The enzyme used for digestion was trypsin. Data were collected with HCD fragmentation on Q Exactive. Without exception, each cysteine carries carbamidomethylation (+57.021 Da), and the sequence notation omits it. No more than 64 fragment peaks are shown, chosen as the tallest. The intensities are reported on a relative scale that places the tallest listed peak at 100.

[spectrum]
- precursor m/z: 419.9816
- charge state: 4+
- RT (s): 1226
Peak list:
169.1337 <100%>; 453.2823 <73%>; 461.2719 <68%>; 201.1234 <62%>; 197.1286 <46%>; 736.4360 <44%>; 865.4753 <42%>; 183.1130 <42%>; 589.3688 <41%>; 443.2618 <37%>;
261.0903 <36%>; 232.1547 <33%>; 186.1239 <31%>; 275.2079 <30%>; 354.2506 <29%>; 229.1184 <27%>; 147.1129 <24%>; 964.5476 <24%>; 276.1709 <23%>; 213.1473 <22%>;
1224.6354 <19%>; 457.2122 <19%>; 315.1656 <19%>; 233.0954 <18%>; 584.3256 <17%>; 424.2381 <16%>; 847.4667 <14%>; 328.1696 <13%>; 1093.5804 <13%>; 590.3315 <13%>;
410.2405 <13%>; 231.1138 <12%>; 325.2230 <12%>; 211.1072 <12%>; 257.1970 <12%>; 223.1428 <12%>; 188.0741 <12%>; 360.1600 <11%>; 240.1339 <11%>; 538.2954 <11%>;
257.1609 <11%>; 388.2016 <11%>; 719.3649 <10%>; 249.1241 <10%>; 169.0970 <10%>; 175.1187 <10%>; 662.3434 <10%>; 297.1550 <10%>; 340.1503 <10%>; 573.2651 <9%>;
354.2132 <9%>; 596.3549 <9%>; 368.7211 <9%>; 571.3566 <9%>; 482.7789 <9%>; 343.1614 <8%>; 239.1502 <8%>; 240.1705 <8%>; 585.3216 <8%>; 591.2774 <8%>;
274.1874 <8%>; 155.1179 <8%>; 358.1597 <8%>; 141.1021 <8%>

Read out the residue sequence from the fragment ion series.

The 4+ precursor at m/z 419.9816 corresponds to a neutral mass of 1675.897 Da.

y ladder (C-terminus first), start = water + proton (19.018):
y1 147.1129: +128.0951 = K
y2 275.2079: +128.0950 = K
y? 461.2719: +186.0640 = a gap consistent with W, or A + D, or E + G
y? 589.3688: +128.0969 = K
y? 736.4360: +147.0672 = F
y? 865.4753: +129.0393 = E
y? 964.5476: +99.0723 = V
y? 1093.5804: +129.0328 = E
y? 1224.6354: +131.0550 = M
Mass difference, last y ion to MH+: 452.27 = a gap of unknown composition

The b ions, taken from the N-terminus, build up from a proton (1.007):
b? 257.1609: +256.1536 = a gap consistent with K + Q
b? 354.2132: +97.0523 = P
b? 453.2823: +99.0691 = V
b? 584.3256: +131.0433 = M

These singly charged ions give only part of the sequence: (256.1536 Da)PVMEVEFK(186.0640 Da)KK.

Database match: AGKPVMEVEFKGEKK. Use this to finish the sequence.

Gap 256.1536 -> AGK (256.154)
Gap 186.0640 -> GE (186.064)
The whole peptide comes to 1675.897 Da, against 1675.897 measured.

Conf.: 0.99
Labelled peaks: 147.1129 is y1, 169.0970 is b4-17^2+, 186.1239 is internal GK, 197.1286 is y5^3+, 201.1234 is internal EV-28, 211.1072 is internal EV-18, 229.1184 is internal EV, 233.0954 is internal ME-28, 239.1502 is b3-18, 240.1339 is b3-17, 257.1609 is b3, 257.1970 is y2-18, 261.0903 is internal ME, 275.2079 is y2, 276.1709 is internal FK, 297.1550 is internal KGE-18, 315.1656 is internal KGE, 325.2230 is internal KPV, 328.1696 is internal PVM, 340.1503 is internal EVE-18, 354.2132 is b4, 358.1597 is internal EVE, 360.1600 is internal VME, 368.7211 is y6^2+, 424.2381 is y7-18^2+, 443.2618 is y4-18, 453.2823 is b5, 457.2122 is internal PVME, 461.2719 is y4, 482.7789 is y8^2+, 538.2954 is y9-18^2+, 571.3566 is y5-18, 584.3256 is b6, 589.3688 is y5, 736.4360 is y6, 847.4667 is y7-18, 865.4753 is y7, 964.5476 is y8, 1093.5804 is y9, 1224.6354 is y10